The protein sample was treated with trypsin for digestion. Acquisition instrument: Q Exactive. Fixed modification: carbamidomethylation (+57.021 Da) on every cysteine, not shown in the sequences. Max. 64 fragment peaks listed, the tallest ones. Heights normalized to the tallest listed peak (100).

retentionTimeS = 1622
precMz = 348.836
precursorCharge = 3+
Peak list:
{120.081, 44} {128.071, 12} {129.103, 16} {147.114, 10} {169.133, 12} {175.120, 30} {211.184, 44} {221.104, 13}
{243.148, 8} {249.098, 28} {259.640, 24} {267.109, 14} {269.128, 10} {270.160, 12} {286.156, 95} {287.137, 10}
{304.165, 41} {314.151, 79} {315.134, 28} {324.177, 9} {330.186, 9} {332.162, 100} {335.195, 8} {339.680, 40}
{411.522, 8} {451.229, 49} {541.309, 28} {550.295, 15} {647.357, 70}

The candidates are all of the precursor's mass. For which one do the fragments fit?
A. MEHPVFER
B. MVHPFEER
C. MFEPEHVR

MEHPVFER, labeled A. Looking at matched b and y ions, we get 6 for A, 2 for B and 1 for C.

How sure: 99%
Fragment annotation: 120.081 = immonium F, 175.120 = y1, 249.098 = internal EH-H2O, 267.109 = internal EH, 286.156 = y2-H2O, 287.137 = y2-NH3, 304.165 = y2, 324.177 = y5^2, 451.229 = y3, 550.295 = y4, 647.357 = y5